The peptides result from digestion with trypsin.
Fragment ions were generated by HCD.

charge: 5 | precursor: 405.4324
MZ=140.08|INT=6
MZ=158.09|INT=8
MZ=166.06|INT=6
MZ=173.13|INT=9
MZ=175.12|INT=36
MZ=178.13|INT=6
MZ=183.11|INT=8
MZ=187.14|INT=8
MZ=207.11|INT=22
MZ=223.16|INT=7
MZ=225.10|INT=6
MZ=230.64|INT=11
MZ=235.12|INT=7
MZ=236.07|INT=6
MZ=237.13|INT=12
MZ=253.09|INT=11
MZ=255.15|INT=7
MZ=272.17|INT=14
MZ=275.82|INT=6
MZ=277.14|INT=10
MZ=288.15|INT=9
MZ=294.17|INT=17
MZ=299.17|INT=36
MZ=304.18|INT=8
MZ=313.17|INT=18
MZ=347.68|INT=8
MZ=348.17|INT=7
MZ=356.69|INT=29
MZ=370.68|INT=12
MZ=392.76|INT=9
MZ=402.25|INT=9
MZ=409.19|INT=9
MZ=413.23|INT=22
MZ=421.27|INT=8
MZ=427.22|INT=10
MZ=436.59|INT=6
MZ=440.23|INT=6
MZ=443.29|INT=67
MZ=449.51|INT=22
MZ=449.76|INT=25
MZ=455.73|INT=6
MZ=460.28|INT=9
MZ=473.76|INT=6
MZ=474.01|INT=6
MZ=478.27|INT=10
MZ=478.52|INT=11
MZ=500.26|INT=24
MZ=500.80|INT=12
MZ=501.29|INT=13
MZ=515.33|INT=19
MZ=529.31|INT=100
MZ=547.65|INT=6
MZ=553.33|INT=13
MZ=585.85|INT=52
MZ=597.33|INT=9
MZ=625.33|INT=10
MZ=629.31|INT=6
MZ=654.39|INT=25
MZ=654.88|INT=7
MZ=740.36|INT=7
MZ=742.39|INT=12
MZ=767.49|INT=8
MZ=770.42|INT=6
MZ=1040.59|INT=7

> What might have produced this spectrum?
LDHRPPHIGDTLRLNLR
Probability correct: 99%
Alternative assignments: none

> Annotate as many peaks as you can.
y9++	529.31
y7++	443.29
y10++	585.85
y1+	175.12
y4+	515.33
internal-HR	294.17
y14+++	553.33
y13+++	501.29
y8++	500.80
internal-DH	253.09
b7++	427.22
y6++	392.76
internal-DHR	409.19
y3+	402.25
y1-NH3+	158.09
y6-NH3+	767.49
y9-NH3+	1040.59
internal-PH	235.12
internal-DH-CO	225.10
y11+++	436.59

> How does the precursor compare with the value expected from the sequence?
Compared with the calculated m/z (405.4320), the error amounts to +1.0 ppm.

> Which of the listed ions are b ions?
b7.

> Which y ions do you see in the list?
y1, y3, y4, y6, y7, y8, y9, y10, y11, y13 and y14.